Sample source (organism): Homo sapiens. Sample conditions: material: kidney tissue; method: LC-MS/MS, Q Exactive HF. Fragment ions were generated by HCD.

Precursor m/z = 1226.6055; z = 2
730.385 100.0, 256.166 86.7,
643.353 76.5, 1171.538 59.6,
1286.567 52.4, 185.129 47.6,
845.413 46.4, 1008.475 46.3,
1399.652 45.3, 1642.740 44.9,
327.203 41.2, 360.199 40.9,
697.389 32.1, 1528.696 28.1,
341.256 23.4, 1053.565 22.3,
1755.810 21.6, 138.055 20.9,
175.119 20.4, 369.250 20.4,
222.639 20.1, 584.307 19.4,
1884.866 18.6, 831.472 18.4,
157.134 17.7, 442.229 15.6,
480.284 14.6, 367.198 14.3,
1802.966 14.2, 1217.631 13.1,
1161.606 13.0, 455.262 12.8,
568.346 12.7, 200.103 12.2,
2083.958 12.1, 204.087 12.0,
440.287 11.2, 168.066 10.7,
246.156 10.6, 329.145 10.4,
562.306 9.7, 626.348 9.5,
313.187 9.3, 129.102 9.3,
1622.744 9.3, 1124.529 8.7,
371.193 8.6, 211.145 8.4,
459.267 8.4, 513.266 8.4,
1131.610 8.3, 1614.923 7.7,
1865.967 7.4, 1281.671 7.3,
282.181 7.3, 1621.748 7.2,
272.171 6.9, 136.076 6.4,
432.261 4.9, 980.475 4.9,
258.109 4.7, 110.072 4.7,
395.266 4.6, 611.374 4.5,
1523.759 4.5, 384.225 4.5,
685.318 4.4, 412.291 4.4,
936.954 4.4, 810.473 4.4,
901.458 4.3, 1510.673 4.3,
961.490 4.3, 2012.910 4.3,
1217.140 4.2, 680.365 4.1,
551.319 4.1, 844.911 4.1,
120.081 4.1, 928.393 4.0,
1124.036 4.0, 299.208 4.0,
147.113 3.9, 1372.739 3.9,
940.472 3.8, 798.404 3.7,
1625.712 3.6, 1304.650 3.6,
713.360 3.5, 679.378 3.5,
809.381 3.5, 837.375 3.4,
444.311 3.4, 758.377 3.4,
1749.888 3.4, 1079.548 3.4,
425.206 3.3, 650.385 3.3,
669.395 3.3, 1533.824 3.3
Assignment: IAAIAQELNELDYYDSPSVNAR
Reliability: high
Modified residues: none | Elemental formula: C107H166N28O38 | Matched intensity: 72% | Source protein: Alpha-actinin-1 (ACTN1, P12814) | Taxon: Homo sapiens | Observed mass: 2451.196 Da | Order not fixed by the main ion series: I1-A2, P17-S18
What each peak is:
730.385: y7
256.166: b3
643.353: y6
1171.538: y10
1286.567: y11
185.129: b2
845.413: y8
1008.475: y9
1399.652: y12
1642.740: y14
327.203: internal-AAIA
360.199: y3
697.389: b7
1528.696: y13
341.256: a4
1053.565: b10
1755.810: y15
175.119: y1
369.250: b4
1884.866: y16
157.134: a2
442.229: internal-IAQE
568.346: b6
200.103: internal-AQ
2083.958: y18
440.287: b5
246.156: y2
329.145: internal-AQE
313.187: internal-IAQ
371.193: internal-QEL
459.267: y4
1281.671: b12
136.076: Imm-Y
258.109: internal-QE
384.225: internal-AIAQ
412.291: a5
810.473: b8
1510.673: y13-H2O
2012.910: y17
680.365: b7-NH3
551.319: b6-NH3
1625.712: y14-NH3
713.360: y7-NH3
679.378: b7-H2O
669.395: a7
Probably mixed in: ESTLGPDHPAVAATLNNLAVLYGK [z=2] - y1 147.113, y3 367.198, y4 480.284, y6 650.385, b8 837.375, y16 1614.923